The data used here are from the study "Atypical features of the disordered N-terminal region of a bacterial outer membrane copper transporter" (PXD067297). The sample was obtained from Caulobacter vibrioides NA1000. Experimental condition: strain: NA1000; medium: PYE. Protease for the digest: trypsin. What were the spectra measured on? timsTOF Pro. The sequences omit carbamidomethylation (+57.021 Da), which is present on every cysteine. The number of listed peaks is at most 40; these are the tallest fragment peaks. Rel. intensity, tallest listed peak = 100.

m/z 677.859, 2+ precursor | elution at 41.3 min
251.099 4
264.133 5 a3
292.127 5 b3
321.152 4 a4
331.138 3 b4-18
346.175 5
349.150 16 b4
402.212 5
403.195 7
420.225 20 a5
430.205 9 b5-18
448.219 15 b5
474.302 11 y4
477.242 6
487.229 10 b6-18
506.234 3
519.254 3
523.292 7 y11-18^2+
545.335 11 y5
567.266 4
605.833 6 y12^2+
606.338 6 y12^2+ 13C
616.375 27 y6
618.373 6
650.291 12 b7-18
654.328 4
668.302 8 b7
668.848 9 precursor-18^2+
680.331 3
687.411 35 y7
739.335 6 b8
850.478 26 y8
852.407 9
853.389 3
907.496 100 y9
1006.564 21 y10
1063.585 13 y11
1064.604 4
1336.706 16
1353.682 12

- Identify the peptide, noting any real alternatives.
  SGFGVGYAAASLVR
Posterior probability: 0.99
Alternative assignments: none found

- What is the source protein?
  17 kDa surface antigen (CCNA_00359, A0A0H3C5P3), residues 209 to 222.

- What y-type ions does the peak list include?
  y4, y5, y6, y7, y8, y9, y10, y11 and y12.

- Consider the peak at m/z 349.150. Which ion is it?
  The m/z 349.150 peak is b4, meaning the first 4 residues (SGFG), charge 1+.